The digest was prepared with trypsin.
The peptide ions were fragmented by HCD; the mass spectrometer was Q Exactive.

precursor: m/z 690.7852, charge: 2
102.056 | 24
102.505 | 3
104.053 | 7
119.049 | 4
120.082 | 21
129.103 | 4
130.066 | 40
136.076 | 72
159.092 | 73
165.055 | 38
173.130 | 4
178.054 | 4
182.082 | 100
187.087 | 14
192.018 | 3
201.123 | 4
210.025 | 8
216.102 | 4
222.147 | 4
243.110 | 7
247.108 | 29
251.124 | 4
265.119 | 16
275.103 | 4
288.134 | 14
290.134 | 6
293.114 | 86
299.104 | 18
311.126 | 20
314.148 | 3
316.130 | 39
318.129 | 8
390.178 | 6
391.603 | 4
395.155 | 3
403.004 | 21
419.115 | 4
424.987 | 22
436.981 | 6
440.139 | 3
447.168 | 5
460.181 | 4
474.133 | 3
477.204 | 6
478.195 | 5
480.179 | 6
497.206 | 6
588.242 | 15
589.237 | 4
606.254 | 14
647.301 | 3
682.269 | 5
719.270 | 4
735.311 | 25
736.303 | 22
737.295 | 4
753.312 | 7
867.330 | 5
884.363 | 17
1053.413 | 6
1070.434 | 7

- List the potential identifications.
  EYANQFMWEY
Reliability: 99%

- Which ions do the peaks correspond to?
  m/z 182.082: y1
m/z 311.126: y2
m/z 497.206: y3
m/z 293.114: b2
m/z 478.195: b4
m/z 606.254: b5
m/z 884.363: b7
m/z 1070.434: b8
m/z 275.103: b2-H2O
m/z 460.181: b4-H2O
m/z 588.242: b5-H2O
m/z 735.311: b6-H2O
m/z 736.303: b6-NH3
m/z 867.330: b7-NH3
m/z 1053.413: b8-NH3
m/z 102.056: a1
m/z 265.119: a2
m/z 682.269: precursor-NH3²⁺
m/z 243.110: internal NQ
m/z 288.134: internal WE-CO
m/z 290.134: internal MW-CO
m/z 314.148: internal ANQ
m/z 316.130: internal WE
m/z 318.129: internal MW
m/z 390.178: internal NQF
m/z 447.168: internal MWE
m/z 104.053: imm. M
m/z 120.082: imm. F
m/z 136.076: imm. Y
m/z 159.092: imm. W

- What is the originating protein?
  Vitamin D-binding protein (GC, P02774), residues 154 to 163.

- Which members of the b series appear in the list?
  b2, b4, b5, b7 and b8.